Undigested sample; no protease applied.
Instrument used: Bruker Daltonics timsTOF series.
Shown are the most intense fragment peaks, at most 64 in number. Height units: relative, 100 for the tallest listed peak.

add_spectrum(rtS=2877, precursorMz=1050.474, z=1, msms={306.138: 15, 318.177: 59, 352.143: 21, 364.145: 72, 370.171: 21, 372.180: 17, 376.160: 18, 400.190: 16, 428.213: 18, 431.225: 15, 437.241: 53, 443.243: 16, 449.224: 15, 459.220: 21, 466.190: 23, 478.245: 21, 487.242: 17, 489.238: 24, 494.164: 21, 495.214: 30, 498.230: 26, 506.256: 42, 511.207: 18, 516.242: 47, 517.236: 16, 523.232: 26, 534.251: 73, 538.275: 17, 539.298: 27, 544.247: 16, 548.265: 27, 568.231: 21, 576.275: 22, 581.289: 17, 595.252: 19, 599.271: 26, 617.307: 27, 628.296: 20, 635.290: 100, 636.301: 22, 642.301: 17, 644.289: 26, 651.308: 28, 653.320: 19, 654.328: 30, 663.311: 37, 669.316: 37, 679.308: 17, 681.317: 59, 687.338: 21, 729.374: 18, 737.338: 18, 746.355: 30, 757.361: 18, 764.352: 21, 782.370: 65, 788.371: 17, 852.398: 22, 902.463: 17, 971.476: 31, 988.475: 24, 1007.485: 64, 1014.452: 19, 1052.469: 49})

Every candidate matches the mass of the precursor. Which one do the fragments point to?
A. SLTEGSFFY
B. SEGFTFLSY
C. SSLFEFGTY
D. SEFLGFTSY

Selected: D, SEFLGFTSY.

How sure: 99%
Assignments: b5 at 534.251, b3 at 364.145, b7 at 782.370, b6 at 681.317, int. FLG at 318.177, b5-H2O at 516.242, a5 at 506.256, y6-H2O at 669.316, b6-H2O at 663.311, b7-H2O at 764.352, b4-H2O at 459.220, y6 at 687.338, y3 at 370.171, a6 at 653.320, y4 at 517.236